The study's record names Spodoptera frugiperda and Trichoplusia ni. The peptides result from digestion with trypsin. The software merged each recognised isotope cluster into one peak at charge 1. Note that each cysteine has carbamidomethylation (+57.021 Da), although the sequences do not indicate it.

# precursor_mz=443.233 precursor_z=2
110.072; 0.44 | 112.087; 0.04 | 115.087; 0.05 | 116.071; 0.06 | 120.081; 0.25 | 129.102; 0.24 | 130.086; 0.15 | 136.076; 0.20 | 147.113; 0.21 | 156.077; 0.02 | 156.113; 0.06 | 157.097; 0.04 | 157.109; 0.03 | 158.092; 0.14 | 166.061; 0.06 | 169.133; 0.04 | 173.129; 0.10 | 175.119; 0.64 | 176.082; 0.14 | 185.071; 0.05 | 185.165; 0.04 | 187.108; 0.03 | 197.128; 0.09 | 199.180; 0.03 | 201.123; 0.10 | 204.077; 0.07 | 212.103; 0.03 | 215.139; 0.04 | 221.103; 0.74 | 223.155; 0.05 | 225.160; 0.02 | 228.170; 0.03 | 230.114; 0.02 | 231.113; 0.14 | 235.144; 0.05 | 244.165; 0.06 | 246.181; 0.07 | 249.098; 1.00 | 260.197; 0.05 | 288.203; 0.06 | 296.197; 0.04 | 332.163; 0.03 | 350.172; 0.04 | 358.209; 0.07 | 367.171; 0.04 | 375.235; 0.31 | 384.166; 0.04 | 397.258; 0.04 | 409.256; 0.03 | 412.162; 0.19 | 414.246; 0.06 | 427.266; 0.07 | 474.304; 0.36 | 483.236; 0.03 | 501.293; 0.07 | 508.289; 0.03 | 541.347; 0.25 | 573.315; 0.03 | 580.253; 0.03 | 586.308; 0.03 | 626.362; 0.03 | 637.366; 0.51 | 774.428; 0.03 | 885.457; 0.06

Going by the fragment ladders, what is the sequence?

Precursor at m/z 443.233 and 2+, hence neutral mass 884.451 Da.

We read the y series from the C-terminus, starting from water plus a proton (19.018):
y1 175.119: +156.101 = R
y2 288.203: +113.084 = L/I
y3 375.235: +87.032 = S
y4 474.304: +99.069 = V
y5 637.366: +163.062 = Y
y6 774.428: +137.062 = H
Remainder from the last y ion to MH+: 111.03 = a stretch of undetermined residues

From the N-terminus, the b series, with one proton (1.007) as its origin:
b2 249.098: +248.091 = a gap, perhaps M(+15.99) + T
b3 412.162: +163.064 = Y

These steps get as far as <111.03>HYVSLR, leaving the gaps open. L is written for L/I.

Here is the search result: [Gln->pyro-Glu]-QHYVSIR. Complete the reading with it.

[Gln->pyro-Glu]-Q accounts for the 111.03 gap (calc. 111.032).
The whole peptide comes to 884.450 Da, against 884.451 measured.

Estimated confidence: firm
Interpreted peaks: 249.098 -> b2; 221.103 -> a2; 175.119 -> y1; 637.366 -> y5; 110.072 -> immonium H; 474.304 -> y4; 375.235 -> y3; 136.076 -> immonium Y; 412.162 -> b3; 158.092 -> y1-NH3; 173.129 -> int SI-CO; 201.123 -> int SI; 358.209 -> y3-NH3; 288.203 -> y2; 885.457 -> precursor; 112.087 -> immonium R-NH3; 384.166 -> a3; 350.172 -> int YVS; 332.163 -> int YVS-H2O; 774.428 -> y6; 157.109 -> y1-H2O; 187.108 -> int VS; 580.253 -> b5-H2O